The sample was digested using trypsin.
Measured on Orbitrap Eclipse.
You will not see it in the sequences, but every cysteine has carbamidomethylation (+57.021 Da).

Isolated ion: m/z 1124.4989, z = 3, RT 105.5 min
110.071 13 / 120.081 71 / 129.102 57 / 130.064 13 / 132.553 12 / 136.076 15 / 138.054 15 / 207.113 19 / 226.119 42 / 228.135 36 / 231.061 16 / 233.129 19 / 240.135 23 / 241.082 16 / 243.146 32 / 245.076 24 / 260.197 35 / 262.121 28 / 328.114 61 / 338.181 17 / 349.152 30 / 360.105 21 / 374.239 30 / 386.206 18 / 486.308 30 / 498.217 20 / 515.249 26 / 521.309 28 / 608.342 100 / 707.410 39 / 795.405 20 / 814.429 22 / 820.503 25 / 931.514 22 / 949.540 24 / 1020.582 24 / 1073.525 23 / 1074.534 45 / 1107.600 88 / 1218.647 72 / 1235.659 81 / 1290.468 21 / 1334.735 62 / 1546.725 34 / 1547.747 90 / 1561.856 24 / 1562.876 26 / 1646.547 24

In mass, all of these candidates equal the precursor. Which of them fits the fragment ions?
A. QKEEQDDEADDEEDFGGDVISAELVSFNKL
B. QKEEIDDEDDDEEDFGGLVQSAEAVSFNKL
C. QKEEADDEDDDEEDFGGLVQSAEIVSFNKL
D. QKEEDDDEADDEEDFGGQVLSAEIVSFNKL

Best fit: C
The b and y ion matches total 11 for A, 7 for B, 15 for C and 13 for D.

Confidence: very strong
Annotated peaks: 260.197 [y2], 374.239 [y3], 521.309 [y4], 608.342 [y5], 707.410 [y6], 820.503 [y7], 949.540 [y8], 1020.582 [y9], 1107.600 [y10], 1235.659 [y11], 1334.735 [y12], 1561.856 [y15], 386.206 [b3], 515.249 [b4], 1290.468 [b11], 931.514 [y8-H2O], 1218.647 [y11-NH3], 240.135 [b2-NH3], 120.081 [b2-H2O^2+], 498.217 [b4-NH3], 1646.547 [b14-NH3], 228.135 [int. VQ], 231.061 [int. DD], 243.146 [int. NK], 245.076 [int. DE], 262.121 [int. FN], 349.152 [int. SFN], 360.105 [int. DDE]